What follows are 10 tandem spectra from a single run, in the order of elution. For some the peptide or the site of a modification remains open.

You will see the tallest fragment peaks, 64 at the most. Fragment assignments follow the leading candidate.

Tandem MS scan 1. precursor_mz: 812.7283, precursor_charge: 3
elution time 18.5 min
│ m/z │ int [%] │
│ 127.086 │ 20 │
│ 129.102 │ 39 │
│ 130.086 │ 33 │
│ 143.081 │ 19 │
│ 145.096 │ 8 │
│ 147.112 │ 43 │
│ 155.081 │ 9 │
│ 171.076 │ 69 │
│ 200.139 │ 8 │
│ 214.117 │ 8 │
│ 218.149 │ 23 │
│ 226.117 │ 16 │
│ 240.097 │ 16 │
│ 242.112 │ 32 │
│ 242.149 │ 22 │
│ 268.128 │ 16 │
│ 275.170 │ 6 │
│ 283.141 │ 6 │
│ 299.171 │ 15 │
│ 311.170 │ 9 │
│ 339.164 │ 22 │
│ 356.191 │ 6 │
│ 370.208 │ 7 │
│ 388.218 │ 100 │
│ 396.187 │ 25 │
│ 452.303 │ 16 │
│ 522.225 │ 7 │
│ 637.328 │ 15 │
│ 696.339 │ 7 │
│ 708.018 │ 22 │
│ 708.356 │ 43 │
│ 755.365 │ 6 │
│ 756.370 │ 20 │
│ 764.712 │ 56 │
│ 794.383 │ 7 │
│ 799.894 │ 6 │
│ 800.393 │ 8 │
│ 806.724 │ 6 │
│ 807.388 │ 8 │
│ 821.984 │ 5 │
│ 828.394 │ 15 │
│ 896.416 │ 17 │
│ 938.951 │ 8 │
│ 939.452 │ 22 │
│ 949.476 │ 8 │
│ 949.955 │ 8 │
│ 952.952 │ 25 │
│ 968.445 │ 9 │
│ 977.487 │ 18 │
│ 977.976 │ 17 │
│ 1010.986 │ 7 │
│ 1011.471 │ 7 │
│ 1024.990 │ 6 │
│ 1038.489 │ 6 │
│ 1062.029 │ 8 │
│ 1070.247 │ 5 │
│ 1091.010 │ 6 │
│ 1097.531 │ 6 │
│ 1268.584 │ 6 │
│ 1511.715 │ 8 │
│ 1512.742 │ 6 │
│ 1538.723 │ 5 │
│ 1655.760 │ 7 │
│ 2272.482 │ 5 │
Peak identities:
- 147.11: y1
- 218.15: y2
- 275.17: y3
- 388.22: y4
- 1511.72: y16
- 756.37: y16^2
- 799.89: y17^2
- 828.39: y18^2
- 977.49: y21^2
- 764.71: y25^3
- 1038.49: b12
- 968.45: b22^2
- 1024.99: b23^2
- 129.10: y1-H2O
- 130.09: y1-NH3
- 200.14: y2-H2O
- 370.21: y4-H2O
- 240.10: b3-H2O
- 522.23: b7-H2O
- 806.72: p-H2O^3
- 226.12: int(GPA)
- 242.11: int(AGP(+15.99))
- 242.15: int(AGL)
- 268.13: int(P(+15.99)GP)
- 283.14: int(GPAG)
- 299.17: int(GP(+15.99)K)
- 339.16: int(P(+15.99)GPA)
- 356.19: int(GP(+15.99)KG)
- 396.19: int(P(+15.99)GPAG)
- 800.39: y17^2+i
Putative peptide: GSP(+15.99)GPAGP(+15.99)KGSP(+15.99)GEAGRP(+15.99)GEAGLP(+15.99)GAK, probability 40%

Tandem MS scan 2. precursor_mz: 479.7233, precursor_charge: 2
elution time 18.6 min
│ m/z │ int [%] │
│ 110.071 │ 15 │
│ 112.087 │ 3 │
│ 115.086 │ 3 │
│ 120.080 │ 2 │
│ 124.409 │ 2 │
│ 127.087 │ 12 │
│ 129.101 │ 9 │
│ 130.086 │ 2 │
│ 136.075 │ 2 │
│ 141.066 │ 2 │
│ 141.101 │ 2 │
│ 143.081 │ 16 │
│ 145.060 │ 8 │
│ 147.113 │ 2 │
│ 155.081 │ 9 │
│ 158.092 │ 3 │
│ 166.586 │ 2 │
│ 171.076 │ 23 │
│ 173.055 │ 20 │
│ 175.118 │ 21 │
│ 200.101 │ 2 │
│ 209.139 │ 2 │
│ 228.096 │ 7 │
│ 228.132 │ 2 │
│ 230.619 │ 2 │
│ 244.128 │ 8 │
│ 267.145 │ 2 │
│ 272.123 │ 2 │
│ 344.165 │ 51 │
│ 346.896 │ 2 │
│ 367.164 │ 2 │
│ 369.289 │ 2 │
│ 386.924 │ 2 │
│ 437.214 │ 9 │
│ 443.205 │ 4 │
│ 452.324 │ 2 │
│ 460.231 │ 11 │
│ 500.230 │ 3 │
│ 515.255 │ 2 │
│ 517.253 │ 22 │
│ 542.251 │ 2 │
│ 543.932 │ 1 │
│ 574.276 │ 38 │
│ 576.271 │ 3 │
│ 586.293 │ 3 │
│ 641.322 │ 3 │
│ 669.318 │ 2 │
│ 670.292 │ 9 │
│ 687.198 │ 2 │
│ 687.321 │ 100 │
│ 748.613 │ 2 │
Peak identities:
- 175.12: y1
- 460.23: y4
- 517.25: y5
- 574.28: y6
- 687.32: y7
- 344.17: y7^2
- 173.06: b2
- 272.12: b3
- 158.09: y1-NH3
- 443.21: y4-NH3
- 500.23: y5-NH3
- 670.29: y7-NH3
- 367.16: b4-H2O
- 145.06: a2
- 244.13: a3
- 127.09: int(GP-CO)
- 143.08: int(P(+15.99)G-CO)
- 155.08: int(GP)
- 171.08: int(P(+15.99)G)
- 228.10: int(P(+15.99)GG)
- 112.09: imm. R-NH3
Putative peptide: DGVP(+15.99)GGPGMR, probability 90%
Error: -1.8 ppm
Explained intensity: 81%
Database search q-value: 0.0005

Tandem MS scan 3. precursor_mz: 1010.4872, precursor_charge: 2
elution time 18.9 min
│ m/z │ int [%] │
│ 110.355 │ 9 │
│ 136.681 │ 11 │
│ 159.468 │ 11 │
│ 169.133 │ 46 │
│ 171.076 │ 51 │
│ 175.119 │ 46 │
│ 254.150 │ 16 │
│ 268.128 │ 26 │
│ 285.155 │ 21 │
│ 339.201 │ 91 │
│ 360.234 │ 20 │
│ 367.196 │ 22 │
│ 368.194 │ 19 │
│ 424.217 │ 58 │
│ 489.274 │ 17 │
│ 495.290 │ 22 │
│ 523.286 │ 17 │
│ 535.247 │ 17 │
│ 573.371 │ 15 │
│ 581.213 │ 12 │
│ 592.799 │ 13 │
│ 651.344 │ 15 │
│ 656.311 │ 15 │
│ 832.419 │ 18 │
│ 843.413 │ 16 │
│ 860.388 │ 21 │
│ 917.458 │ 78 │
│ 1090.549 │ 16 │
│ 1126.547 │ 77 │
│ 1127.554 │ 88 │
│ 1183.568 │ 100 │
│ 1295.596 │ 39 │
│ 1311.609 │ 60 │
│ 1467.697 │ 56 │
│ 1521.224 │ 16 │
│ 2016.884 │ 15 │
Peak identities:
- 175.12: y1
- 360.23: y3
- 489.27: y4
- 1126.55: y11
- 1183.57: y12
- 1311.61: y13
- 656.31: y13^2
- 1467.70: y15
- 832.42: y17^2
- 917.46: y19^2
- 535.25: b6-H2O
- 171.08: int(P(+15.99)G)
- 254.15: int(GPV)
- 268.13: int(P(+15.99)GP)
- 285.16: int(GVQ)
- 367.20: int(P(+15.99)GPV)
- 424.22: int(P(+15.99)GPVG)
- 523.29: int(P(+15.99)GPVGV)
- 1127.55: y11+i
Putative peptide: GEP(+15.99)GPVGVQGP(+15.99)P(+15.99)GPAGEEGKR, probability 35%

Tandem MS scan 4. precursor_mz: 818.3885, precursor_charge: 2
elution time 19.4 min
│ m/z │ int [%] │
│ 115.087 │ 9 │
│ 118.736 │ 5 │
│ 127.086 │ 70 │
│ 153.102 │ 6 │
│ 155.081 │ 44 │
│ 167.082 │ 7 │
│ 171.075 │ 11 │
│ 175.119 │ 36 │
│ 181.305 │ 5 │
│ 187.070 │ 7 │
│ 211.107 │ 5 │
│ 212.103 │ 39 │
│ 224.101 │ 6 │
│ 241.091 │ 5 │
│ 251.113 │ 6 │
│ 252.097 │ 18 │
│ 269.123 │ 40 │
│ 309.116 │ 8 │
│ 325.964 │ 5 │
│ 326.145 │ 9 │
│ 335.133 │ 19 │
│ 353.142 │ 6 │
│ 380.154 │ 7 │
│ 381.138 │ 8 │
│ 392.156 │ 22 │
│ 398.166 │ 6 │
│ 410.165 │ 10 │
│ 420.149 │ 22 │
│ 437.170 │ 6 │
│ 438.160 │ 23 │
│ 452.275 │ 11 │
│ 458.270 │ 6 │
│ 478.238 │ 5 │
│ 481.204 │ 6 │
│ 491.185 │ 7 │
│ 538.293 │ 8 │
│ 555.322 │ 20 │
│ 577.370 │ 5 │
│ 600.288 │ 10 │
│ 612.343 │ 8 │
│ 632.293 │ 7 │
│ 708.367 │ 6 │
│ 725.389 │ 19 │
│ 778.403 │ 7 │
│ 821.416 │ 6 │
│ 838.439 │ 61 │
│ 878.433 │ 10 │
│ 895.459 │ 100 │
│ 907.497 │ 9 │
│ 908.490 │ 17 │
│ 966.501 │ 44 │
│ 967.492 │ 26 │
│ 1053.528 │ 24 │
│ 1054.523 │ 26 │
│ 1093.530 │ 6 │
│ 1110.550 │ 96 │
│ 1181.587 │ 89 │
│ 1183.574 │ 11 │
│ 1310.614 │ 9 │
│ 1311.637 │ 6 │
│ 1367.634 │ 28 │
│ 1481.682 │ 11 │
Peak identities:
- 175.12: y1
- 458.27: y4
- 555.32: y5
- 612.34: y6
- 725.39: y7
- 838.44: y8
- 895.46: y9
- 966.50: y10
- 1053.53: y11
- 1110.55: y12
- 1181.59: y13
- 1481.68: y16
- 155.08: b2
- 269.12: b3
- 326.15: b4
- 538.29: y5-NH3
- 708.37: y7-NH3
- 821.42: y8-NH3
- 878.43: y9-NH3
- 1093.53: y12-NH3
- 251.11: b3-H2O
- 252.10: b3-NH3
- 309.12: b4-NH3
- 438.16: b5-NH3
- 127.09: a2
- 171.08: int(GP(+15.99))
- 187.07: int(GE)
- 211.11: int(PP(+15.99))
- 212.10: int(PN)
- 398.17: int(PNGE)
- 1054.52: y11+i
Putative peptide: GPNGEAGSAGP(+15.99)P(+15.99)GPP(+15.99)GLR, probability 75%

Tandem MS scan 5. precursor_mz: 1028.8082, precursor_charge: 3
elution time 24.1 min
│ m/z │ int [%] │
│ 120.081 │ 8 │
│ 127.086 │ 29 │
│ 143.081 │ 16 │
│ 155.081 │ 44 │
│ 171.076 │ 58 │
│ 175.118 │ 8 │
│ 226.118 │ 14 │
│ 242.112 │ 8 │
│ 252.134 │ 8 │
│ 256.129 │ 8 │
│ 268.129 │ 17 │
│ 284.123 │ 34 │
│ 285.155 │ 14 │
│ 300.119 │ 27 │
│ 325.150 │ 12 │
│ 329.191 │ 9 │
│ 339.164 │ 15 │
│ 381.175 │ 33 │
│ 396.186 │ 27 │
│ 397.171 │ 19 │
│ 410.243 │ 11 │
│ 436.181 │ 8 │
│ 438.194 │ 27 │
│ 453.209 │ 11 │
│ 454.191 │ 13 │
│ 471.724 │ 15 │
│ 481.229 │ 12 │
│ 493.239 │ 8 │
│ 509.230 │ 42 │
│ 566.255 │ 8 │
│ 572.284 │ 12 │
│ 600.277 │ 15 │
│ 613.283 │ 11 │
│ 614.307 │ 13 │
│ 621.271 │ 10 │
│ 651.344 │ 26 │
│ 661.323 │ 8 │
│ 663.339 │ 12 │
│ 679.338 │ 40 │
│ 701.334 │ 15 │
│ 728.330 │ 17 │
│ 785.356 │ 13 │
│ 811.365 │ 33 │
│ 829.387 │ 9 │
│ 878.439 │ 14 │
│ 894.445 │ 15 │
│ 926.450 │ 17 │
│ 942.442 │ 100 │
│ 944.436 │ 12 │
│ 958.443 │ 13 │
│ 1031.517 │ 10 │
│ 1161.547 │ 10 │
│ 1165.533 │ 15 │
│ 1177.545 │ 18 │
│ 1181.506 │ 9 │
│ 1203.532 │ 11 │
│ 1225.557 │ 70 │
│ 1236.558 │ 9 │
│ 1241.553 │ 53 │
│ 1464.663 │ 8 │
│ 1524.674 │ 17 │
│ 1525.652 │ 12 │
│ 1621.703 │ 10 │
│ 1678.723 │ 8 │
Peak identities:
- 175.12: y1
- 329.19: y3
- 614.31: y6
- 701.33: y7
- 829.39: y9
- 942.44: y10
- 471.72: y10^2
- 1225.56: y13
- 613.28: y13^2
- 1524.67: y16
- 1621.70: y17
- 811.37: y17^2
- 1678.72: y18
- 1203.53: y25^2
- 679.34: b8
- 661.32: b8-H2O
- 651.34: a8
- 242.11: int(P(+15.99)GA)
- 268.13: int(P(+15.99)GP)
- 284.12: int(GEP)
- 300.12: int(P(+15.99)GE)
- 325.15: int(GPP(+15.99)G)
- 339.16: int(PP(+15.99)GA)
- 381.18: int(P(+15.99)GPP(+15.99))
- 396.19: int(P(+15.99)GPQ)
- 397.17: int(PP(+15.99)GE)
- 438.19: int(P(+15.99)GPP(+15.99)G)
- 453.21: int(P(+15.99)GPQG)
- 454.19: int(P(+15.99)GEPG)
- 509.23: int(P(+15.99)GPP(+15.99)GA)
- 600.28: int(P(+15.99)GPQGF)
- 120.08: imm. F
Putative peptide: GLP(+15.99)GPP(+15.99)GAP(+15.99)GPQGFQGPP(+15.99)GEPGEP(+15.99)GASGPMGPR, probability 35%

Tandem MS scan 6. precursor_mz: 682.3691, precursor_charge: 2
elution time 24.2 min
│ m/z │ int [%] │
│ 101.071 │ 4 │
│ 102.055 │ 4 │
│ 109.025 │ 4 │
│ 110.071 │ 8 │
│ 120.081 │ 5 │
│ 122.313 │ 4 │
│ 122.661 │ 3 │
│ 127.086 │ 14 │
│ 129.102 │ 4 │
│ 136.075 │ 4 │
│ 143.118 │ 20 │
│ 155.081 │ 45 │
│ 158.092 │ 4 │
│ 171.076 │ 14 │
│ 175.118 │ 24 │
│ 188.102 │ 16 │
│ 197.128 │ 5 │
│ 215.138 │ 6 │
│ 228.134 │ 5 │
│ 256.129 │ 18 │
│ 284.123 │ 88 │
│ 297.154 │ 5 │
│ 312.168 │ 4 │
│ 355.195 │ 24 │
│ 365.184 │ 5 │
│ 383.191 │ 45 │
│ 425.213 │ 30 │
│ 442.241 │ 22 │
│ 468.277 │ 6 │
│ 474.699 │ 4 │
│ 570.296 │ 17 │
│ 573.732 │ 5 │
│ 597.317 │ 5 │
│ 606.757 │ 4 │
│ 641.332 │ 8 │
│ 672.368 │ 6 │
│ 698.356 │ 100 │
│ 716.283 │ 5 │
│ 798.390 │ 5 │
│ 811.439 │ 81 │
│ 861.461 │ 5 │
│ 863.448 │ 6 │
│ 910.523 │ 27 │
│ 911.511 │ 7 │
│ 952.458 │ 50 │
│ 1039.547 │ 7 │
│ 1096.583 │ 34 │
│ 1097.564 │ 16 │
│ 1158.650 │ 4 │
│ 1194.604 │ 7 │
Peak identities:
- 175.12: y1
- 442.24: y4
- 570.30: y5
- 641.33: y6
- 698.36: y7
- 811.44: y8
- 910.52: y9
- 1039.55: y10
- 1096.58: y11
- 597.32: y12^2
- 158.09: y1-NH3
- 312.17: y3-NH3
- 425.21: y4-NH3
- 143.12: a2
- 127.09: int(PG-CO)
- 155.08: int(PG)
- 171.08: int(P(+15.99)G)
- 284.12: int(PGE)
- 383.19: int(PGEV)
- 101.07: imm. Q
- 102.06: imm. E
Putative peptide: GLPGEVLGAQP(+15.99)GPR, probability 70%

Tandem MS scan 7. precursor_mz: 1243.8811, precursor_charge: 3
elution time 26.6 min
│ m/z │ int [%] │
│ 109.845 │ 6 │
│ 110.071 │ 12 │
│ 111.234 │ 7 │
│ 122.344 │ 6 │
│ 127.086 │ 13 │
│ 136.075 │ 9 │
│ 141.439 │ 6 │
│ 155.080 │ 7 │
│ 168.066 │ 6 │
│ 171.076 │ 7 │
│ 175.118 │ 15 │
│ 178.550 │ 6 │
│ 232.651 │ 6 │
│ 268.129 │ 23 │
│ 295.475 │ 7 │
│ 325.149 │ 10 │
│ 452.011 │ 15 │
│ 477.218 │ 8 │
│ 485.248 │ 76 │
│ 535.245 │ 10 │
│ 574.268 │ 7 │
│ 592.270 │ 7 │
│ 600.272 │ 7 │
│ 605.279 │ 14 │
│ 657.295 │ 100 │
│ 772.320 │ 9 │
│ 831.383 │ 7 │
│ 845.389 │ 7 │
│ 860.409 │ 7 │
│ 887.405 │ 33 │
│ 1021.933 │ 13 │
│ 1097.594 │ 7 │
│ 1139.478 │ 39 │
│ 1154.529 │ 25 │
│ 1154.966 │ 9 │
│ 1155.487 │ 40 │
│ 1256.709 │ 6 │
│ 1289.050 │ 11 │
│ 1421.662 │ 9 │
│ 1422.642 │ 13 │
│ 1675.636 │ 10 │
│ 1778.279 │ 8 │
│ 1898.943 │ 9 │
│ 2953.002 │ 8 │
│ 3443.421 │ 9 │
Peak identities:
- 175.12: y1
- 485.25: y3
- 600.27: y4
- 657.30: y5
- 772.32: y6
- 1139.48: y9
- 1675.64: y15
- 1154.97: y22^2
- 155.08: b2
- 477.22: b5
- 605.28: b6
- 887.41: b10
- 1154.53: b13
- 1421.66: b16
- 1778.28: b37^2
- 127.09: a2
- 171.08: int(GP(+15.99))
- 268.13: int(GP(+15.99)P)
- 325.15: int(GP(+15.99)PG)
- 535.25: int(P(+15.99)PGP(+15.99)PG)
- 110.07: imm. H
- 136.08: imm. Y
Putative peptide: GPQGHQGPAGP(+15.99)PGP(+15.99)PGPP(+15.99)GPP(+15.99)GVSGGGYDFGYDGDFYR, probability 10%; else GPQGHQGPAGPP(+15.99)GP(+15.99)PGP(+15.99)P(+15.99)GPPGVSGGGYDFGYDGDFYR, probability 10%; else GPQGHQGPAGP(+15.99)PGPP(+15.99)GP(+15.99)P(+15.99)GPPGVSGGGYDFGYDGDFYR, probability 10%

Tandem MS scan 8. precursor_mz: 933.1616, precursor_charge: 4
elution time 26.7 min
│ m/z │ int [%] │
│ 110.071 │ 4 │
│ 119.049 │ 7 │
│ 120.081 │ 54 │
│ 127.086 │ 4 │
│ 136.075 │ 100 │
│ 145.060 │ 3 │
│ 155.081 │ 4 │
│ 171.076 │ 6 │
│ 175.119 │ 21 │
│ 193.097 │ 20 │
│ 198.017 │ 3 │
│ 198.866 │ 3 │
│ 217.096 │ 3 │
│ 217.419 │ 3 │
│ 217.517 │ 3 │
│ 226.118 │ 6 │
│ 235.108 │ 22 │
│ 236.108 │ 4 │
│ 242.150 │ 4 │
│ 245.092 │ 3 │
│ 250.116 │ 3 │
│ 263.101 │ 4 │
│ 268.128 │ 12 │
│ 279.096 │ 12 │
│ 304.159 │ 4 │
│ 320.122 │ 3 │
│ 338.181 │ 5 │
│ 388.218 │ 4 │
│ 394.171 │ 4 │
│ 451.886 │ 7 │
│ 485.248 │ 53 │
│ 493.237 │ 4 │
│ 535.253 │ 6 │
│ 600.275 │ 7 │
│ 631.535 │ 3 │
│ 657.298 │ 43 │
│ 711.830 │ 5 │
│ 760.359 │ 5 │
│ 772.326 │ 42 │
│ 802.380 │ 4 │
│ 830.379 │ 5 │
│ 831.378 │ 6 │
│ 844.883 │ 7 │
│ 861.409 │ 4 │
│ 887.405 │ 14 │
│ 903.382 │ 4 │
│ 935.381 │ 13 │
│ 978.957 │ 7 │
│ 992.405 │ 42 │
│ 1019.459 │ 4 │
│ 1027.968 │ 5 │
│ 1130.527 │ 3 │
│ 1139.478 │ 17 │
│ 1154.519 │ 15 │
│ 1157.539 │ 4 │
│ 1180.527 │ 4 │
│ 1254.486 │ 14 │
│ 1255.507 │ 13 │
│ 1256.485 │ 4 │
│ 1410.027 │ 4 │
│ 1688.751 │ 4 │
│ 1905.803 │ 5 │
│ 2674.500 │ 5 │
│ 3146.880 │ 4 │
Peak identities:
- 175.12: y1
- 338.18: y2
- 485.25: y3
- 600.28: y4
- 657.30: y5
- 772.33: y6
- 935.38: y7
- 992.41: y8
- 1139.48: y9
- 1254.49: y10
- 155.08: b2
- 830.38: b9
- 887.41: b10
- 1154.52: b13
- 1688.75: b19
- 844.88: b19^2
- 1027.97: b23^2
- 1019.46: b23-NH3^2
- 127.09: a2
- 145.06: int(SG)
- 171.08: int(P(+15.99)G)
- 226.12: int(PQ)
- 235.11: int(DF-CO)
- 263.10: int(DF)
- 268.13: int(GPP(+15.99))
- 279.10: int(YD)
- 320.12: int(DFG)
- 493.24: int(PAGPP(+15.99)G)
- 110.07: imm. H
- 120.08: imm. F
- 136.08: imm. Y
Putative peptide: GPQGHQGPAGPP(+15.99)GP(+15.99)P(+15.99)GPPGP(+15.99)PGVSGGGYDFGYDGDFYR, probability 10%; else GPQGHQGPAGP(+15.99)PGPP(+15.99)GPP(+15.99)GP(+15.99)PGVSGGGYDFGYDGDFYR, probability 10%; else GPQGHQGPAGP(+15.99)PGP(+15.99)P(+15.99)GPPGPP(+15.99)GVSGGGYDFGYDGDFYR, probability 10%

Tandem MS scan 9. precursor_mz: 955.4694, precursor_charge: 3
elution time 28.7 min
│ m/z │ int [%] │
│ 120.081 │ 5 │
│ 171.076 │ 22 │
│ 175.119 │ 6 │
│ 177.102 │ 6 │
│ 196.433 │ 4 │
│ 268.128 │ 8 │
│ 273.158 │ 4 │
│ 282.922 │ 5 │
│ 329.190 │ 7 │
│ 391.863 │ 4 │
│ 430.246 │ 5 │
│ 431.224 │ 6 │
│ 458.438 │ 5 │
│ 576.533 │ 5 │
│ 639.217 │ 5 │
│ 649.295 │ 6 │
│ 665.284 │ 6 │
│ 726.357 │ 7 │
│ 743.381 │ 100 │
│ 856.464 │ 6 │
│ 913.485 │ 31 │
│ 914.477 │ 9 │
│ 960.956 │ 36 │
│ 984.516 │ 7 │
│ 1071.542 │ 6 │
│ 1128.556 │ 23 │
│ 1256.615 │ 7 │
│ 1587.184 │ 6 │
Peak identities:
- 175.12: y1
- 329.19: y3
- 743.38: y7
- 856.46: y8
- 913.49: y9
- 984.52: y10
- 1071.54: y11
- 1128.56: y12
- 1256.62: y13
- 960.96: y20^2
- 726.36: y7-NH3
- 177.10: a2
- 171.08: int(P(+15.99)G)
- 268.13: int(P(+15.99)GP)
- 120.08: imm. F
Putative peptide: GFTGLQGLP(+15.99)GPP(+15.99)GPNGEQGSAGIP(+15.99)GPFGPR, probability 30%

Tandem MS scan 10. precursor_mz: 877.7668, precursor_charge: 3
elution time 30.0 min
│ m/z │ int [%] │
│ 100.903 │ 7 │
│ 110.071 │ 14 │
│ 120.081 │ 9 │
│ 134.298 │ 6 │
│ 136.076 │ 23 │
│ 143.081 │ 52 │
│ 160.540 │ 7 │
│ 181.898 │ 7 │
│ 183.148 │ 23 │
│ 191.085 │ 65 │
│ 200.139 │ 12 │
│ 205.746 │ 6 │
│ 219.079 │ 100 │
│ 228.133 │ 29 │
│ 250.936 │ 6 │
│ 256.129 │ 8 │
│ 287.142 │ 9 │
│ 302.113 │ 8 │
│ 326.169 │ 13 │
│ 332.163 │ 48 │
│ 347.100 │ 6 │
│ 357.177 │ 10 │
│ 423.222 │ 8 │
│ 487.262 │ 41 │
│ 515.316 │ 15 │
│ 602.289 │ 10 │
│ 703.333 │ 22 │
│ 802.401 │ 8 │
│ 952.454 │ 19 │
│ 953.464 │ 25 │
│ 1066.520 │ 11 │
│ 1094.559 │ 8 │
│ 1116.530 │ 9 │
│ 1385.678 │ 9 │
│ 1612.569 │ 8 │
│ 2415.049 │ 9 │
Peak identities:
- 487.26: y4
- 602.29: y5
- 703.33: y6
- 802.40: y7
- 1066.52: y9
- 1385.68: y12
- 952.45: y17^2
- 219.08: b2
- 332.16: b3
- 191.09: a2
- 326.17: int(PLD)
- 423.22: int(PLDP)
- 110.07: imm. H
- 136.08: imm. Y
Putative peptide: SMLAPLDPLGHNYGVYTVTDQSPR, probability 90%
Error: -0.5 ppm
Explained intensity: 58%

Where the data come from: In terms of species, the sample is from Homo sapiens. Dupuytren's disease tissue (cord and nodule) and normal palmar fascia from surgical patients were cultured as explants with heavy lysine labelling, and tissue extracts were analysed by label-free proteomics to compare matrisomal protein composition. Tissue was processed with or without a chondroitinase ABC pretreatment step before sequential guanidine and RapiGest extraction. The digestion used trypsin. Acquisition instrument: Q Exactive.